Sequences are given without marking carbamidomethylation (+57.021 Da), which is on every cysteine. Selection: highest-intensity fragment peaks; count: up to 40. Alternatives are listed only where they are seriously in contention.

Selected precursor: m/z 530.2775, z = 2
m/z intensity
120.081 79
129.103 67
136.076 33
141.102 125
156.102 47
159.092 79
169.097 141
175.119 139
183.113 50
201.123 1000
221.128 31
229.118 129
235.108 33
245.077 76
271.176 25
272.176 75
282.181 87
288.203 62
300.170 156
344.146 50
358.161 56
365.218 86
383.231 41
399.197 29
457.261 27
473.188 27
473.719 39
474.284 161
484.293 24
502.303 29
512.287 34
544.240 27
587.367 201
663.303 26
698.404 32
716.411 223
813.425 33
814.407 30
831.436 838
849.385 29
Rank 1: DIDELWLR (high)
Mods: none
Matched intensity: 77%
Bond coverage: 6 of 7
Neutral mass: 1058.540 Da
Specificity: one end was not made by the enzyme
Order not shown by the fragments: D1-I2
Ion assignments: 159.092 immonium W, 175.119 y(1)+, 201.123 a(2)+, 229.118 b(2)+, 245.077 internal DE, 271.176 y(2)-NH3+, 272.176 internal LW-CO, 288.203 y(2)+, 300.170 internal LW, 344.146 b(3)+, 358.161 internal IDE, 457.261 y(3)-NH3+, 473.188 b(4)+, 474.284 y(3)+, 544.240 internal DELW, 587.367 y(4)+, 698.404 y(5)-H2O+, 716.411 y(5)+, 813.425 y(6)-H2O+, 814.407 y(6)-NH3+, 831.436 y(6)+

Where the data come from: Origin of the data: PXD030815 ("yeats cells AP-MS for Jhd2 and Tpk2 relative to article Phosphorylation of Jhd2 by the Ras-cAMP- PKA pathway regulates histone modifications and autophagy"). Species of origin: Saccharomyces cerevisiae. The study asks how glucose availability, via the Ras-cAMP-PKA pathway, regulates histone H3K4 trimethylation through phosphorylation of the demethylase Jhd2 by the PKA subunit Tpk2. Affinity purification-mass spectrometry of tagged Jhd2 and Tpk2 from yeast was used to find interacting proteins and to map Jhd2 phosphorylation sites (S321, S340). Sample conditions: material: affinity-purified protein complexes from cell lysate; medium: YPD rich medium; time: grown to OD600 1.0; extract: anti-FLAG or IgG bead affinity purification, on-bead trypsin digest. Cleavage enzyme: trypsin. Instrument and fragmentation method: Q Exactive HF, HCD.